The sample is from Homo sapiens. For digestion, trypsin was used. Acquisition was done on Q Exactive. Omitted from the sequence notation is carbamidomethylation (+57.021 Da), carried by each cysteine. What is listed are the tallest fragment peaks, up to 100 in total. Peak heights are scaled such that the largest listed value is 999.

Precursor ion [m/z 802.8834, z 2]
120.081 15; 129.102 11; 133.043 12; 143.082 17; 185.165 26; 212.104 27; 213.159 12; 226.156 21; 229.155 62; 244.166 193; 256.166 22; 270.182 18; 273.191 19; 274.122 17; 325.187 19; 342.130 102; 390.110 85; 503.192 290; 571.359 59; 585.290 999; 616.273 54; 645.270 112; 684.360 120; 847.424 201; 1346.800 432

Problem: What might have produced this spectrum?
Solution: [Carbamyl]-VLCGGDIYVPEDPK [very likely]

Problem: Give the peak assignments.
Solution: 129.102 = y1-H2O | 133.043 = C(cam) immonium | 143.082 = b1 | 226.156 = y2-H2O | 244.166 = y2 | 256.166 = b2 | 274.122 = int(LC) | 342.130 = int(PED) | 390.110 = int(CGGD) | 585.290 = y5 | 645.270 = b6 | 684.360 = y6 | 847.424 = y7

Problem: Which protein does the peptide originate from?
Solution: 4-trimethylaminobutyraldehyde dehydrogenase (ALDH9A1, P49189), residues 353 to 366.

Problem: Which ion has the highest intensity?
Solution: m/z 585.290 is assigned as y5, that is, the last 5 residues (PEDPK), charge 1+.

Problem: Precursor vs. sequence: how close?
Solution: The expected m/z is 802.8849, making the error -1.8 ppm.

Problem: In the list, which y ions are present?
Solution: y2, y5, y6 and y7.